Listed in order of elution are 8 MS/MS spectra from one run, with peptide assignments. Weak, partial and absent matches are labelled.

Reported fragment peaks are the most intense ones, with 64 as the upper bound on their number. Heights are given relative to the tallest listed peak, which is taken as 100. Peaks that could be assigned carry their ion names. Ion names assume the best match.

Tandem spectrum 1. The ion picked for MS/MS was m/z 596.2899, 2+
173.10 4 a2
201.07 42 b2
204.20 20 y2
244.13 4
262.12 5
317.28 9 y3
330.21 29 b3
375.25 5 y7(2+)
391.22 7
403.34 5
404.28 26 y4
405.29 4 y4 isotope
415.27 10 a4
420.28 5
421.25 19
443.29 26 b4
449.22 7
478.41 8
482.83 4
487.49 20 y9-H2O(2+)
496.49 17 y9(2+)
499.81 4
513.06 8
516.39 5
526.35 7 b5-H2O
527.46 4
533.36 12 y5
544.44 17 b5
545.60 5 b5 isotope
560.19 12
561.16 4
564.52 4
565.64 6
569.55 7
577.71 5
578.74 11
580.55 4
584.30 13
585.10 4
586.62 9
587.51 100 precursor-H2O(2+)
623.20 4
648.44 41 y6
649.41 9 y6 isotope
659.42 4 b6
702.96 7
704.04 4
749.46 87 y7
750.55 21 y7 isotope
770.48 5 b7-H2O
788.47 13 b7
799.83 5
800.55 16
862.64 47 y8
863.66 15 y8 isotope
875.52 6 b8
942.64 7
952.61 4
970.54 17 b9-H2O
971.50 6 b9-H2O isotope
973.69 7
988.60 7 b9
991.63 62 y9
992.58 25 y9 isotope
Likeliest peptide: AEELTDESIGK
Posterior probability: 0.99
Competing matches: none
Elemental formula: C49H82N12O22
Share of listed intensity explained: 77%
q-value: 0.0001
Residues whose order the peaks leave open: A1-E2, G10-K11

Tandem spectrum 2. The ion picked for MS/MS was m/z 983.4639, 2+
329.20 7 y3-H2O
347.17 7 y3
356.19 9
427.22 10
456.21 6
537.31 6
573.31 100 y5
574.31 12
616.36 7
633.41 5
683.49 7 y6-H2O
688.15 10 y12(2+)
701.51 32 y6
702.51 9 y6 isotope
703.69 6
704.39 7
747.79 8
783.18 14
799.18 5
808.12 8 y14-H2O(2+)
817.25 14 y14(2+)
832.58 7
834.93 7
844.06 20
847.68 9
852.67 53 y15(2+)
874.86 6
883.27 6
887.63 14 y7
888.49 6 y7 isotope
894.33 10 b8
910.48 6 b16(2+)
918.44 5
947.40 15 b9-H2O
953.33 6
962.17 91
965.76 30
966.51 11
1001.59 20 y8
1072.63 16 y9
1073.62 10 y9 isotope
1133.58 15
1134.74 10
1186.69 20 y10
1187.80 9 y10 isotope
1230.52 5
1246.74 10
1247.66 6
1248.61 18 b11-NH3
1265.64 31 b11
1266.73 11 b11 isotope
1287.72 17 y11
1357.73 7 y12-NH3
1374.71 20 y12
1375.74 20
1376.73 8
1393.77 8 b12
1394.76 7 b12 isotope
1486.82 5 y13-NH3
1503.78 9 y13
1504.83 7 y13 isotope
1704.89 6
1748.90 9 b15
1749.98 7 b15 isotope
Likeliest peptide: YVAEESTNANWKPEEAK
Posterior probability: 0.99
Competing matches: none
Elemental formula: C86H128N22O31
Share of listed intensity explained: 59%
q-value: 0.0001
Residues whose order the peaks leave open: Y1-V2, P13-E14

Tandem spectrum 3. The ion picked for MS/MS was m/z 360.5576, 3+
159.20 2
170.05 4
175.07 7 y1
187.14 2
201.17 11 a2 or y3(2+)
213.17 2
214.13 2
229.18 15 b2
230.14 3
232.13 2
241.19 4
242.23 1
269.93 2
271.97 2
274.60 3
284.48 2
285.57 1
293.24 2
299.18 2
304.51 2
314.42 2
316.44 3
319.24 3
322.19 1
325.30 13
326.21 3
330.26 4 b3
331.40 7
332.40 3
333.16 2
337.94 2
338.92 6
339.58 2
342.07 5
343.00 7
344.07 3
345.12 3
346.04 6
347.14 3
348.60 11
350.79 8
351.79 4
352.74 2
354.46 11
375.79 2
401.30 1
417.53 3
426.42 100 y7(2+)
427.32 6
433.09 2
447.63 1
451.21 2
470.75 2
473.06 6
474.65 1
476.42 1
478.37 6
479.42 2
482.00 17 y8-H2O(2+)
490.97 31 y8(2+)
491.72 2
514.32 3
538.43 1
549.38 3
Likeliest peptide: VETLVHLLR
Posterior probability: 0.99
Competing matches: none
Elemental formula: C49H86N14O13
Share of listed intensity explained: 49%
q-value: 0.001
Residues whose order the peaks leave open: L4-L8

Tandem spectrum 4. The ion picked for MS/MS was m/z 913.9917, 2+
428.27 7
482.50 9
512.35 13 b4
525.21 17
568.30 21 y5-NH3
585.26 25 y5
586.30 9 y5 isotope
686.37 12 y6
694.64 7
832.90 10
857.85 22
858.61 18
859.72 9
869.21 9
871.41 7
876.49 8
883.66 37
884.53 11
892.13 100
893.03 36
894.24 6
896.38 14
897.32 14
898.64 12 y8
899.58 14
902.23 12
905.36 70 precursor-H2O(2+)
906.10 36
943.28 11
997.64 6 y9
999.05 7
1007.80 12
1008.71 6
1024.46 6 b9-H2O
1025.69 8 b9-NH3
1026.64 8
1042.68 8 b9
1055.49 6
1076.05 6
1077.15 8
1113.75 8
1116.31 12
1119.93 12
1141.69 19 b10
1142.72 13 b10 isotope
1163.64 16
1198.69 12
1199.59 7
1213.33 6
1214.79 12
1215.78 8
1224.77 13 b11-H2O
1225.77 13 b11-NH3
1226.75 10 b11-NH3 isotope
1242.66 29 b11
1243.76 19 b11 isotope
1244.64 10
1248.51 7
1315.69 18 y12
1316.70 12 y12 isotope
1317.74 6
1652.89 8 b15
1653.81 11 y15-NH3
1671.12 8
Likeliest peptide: RLIEC[Carbamidomethyl]TGVLVTPPSER
Posterior probability: 0.99
Competing matches: none
Elemental formula: C78H135N23O25S
Share of listed intensity explained: 38%
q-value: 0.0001
Residues whose order the peaks leave open: R1-E4, C5-G7, P12-E15

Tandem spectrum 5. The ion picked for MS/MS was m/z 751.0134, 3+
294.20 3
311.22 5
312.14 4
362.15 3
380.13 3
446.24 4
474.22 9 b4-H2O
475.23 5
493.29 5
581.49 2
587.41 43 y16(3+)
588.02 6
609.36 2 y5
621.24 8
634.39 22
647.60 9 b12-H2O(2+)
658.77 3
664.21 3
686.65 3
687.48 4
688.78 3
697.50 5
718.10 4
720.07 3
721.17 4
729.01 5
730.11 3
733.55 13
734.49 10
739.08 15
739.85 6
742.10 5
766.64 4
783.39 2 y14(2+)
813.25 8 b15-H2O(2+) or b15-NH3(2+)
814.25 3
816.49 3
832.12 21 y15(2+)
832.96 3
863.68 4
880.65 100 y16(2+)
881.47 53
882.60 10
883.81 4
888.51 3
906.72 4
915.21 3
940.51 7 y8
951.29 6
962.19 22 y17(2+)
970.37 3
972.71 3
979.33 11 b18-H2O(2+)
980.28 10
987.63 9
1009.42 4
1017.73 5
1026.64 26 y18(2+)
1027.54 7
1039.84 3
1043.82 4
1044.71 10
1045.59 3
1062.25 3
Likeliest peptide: QAEYPPVGRPTDAMEFGEEK
Posterior probability: 0.90
Competing matches: none
Elemental formula: C98H147N25O34S
Share of listed intensity explained: 45%
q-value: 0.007
Residues whose order the peaks leave open: Q1-A2, V7-D12, A13-E15, F16-K20

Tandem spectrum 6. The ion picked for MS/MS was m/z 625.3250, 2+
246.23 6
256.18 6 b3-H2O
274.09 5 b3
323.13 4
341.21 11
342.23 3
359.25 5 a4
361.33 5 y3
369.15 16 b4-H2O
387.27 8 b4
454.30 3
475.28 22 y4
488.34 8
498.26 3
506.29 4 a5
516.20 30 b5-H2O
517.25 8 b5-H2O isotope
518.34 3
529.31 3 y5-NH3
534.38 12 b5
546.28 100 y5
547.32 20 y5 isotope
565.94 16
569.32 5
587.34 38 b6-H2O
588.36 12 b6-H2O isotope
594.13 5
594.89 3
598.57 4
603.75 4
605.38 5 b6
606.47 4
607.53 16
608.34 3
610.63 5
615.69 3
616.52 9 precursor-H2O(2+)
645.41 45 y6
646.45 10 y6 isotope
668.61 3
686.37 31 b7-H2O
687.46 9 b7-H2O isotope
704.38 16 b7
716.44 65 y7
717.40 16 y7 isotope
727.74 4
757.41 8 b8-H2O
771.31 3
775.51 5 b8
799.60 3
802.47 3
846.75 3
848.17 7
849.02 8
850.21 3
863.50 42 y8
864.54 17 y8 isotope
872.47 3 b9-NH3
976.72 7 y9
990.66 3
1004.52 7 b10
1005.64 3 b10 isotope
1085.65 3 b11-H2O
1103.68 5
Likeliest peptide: EGSLFAVANDVK
Posterior probability: 0.99
Competing matches: none
Elemental formula: C55H88N14O19
Share of listed intensity explained: 80%
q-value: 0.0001
Residues whose order the peaks leave open: E1-S3, V11-K12

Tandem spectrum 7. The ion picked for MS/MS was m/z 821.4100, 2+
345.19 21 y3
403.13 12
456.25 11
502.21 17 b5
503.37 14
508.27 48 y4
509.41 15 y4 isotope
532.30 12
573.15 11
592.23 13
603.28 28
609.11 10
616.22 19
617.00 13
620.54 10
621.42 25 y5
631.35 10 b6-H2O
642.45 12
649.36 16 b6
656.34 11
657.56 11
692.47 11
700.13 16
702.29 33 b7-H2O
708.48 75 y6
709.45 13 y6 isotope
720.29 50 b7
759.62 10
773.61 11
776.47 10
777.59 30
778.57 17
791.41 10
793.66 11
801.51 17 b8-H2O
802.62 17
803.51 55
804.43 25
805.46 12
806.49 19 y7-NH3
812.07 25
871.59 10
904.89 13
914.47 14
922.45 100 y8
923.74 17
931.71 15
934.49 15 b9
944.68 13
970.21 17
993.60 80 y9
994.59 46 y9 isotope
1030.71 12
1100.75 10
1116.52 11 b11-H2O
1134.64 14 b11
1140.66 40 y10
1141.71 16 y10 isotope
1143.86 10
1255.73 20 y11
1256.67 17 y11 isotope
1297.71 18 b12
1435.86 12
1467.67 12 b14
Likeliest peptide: VSAEDFAVDSLYAVR
Posterior probability: 0.99
Competing matches: none
Elemental formula: C73H112N18O25
Share of listed intensity explained: 56%
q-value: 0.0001
Residues whose order the peaks leave open: V1-E4, V8-D9, A13-V14

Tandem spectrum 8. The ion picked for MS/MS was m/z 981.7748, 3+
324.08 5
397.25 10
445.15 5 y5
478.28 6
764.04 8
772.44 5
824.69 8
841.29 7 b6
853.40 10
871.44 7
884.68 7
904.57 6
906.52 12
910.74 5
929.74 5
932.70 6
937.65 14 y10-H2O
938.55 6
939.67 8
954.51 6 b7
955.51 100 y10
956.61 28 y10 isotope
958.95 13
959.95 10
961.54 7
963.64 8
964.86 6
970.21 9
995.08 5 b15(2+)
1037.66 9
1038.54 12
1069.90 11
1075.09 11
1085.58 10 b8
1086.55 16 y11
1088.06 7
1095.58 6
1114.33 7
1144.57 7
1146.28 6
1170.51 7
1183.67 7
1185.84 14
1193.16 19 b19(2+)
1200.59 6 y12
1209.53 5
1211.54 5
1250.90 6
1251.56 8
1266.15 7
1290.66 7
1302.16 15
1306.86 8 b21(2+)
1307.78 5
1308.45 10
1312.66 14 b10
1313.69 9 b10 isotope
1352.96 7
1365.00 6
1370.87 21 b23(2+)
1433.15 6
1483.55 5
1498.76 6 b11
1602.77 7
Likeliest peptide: M[Oxidation]AFEWC[Carbamidomethyl]LMNIWNMNMPGELNIGAGK
Posterior probability: 0.80
Competing matches: MAFEWC[Carbamidomethyl]LM[Oxidation]NIWNMNMPGELNIGAGK [0.10]
Positional isomers that this scan does not fully resolve.

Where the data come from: Origin (species): Trypanosoma brucei brucei TREU927. Reduction (TCEP), alkylation (iodoacetamide), Lys-C and trypsin digestion, Sep-Pak tC18 cleanup; LC-MS/MS on LTQ Orbitrap Elite, 120,000 resolution MS1, ion trap fragmentation. Recorded for this sample: strain: TREU927; material: affinity-purified mitoribosomal small subunit assembly intermediate. Digestion enzyme: trypsin. The instrument was LTQ Orbitrap Elite. Expect fragment mass errors of up to 0.5 m/z.